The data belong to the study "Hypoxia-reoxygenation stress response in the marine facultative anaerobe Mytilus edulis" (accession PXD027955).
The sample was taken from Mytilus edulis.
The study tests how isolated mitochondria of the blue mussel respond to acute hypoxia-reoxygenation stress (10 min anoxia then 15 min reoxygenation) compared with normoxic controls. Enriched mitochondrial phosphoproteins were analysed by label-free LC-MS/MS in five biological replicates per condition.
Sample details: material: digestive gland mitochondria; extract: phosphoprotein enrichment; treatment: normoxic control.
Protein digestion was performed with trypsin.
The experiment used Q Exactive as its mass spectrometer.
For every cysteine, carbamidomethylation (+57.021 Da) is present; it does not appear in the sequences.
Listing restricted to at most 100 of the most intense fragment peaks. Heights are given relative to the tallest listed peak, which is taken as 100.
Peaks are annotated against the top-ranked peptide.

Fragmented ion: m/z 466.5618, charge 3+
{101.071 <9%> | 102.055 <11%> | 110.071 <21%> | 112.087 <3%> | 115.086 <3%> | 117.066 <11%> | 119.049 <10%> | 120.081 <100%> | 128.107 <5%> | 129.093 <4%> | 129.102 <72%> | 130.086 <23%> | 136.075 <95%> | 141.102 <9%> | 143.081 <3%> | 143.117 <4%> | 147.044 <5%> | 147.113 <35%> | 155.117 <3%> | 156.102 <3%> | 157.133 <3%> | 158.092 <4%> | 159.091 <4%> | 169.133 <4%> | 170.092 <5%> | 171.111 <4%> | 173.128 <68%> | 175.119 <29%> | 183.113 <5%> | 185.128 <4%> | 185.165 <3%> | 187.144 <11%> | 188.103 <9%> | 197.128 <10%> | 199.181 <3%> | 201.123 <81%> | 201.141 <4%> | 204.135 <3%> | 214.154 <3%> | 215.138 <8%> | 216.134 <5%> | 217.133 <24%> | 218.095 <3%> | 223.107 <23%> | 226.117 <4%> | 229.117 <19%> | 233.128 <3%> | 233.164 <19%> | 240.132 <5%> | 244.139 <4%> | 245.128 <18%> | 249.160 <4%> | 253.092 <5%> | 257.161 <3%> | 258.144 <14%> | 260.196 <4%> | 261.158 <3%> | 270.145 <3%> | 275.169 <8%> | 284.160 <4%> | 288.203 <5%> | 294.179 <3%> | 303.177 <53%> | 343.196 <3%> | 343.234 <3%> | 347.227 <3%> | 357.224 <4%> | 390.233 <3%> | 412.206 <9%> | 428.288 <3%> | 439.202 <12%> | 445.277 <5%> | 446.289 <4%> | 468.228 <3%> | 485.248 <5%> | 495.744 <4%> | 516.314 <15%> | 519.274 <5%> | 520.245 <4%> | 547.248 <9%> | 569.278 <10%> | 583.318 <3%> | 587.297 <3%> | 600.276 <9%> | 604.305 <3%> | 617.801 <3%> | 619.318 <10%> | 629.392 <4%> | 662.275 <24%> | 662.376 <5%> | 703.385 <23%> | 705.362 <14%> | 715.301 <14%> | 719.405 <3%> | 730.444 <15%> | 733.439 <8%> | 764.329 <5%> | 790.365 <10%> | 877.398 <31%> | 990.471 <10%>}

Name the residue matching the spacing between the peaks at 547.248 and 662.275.
Between the peaks lies a gap of 115.027, matching aspartate (D), for which the residue mass is 115.027.

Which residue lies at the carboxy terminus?
Arginine (R).

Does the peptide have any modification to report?
No modifications to list.

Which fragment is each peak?
imm Q at 101.071 | imm E at 102.055 | imm R-NH3 at 112.087 | imm F at 120.081 | imm Y at 136.075 | y1-NH3 at 158.092 | y1 at 175.119 | a2 at 233.128 | y2 at 303.177 | y10³⁺ at 412.206 | y7²⁺ at 439.202 | y8²⁺ at 495.744 | y4 at 547.248 | y9²⁺ at 569.278 | y10²⁺ at 617.801 | y5 at 662.275 | y6 at 790.365 | y7 at 877.398 | y8 at 990.471

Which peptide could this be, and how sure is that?
YPFLSKDEDQR (near certain, 99%)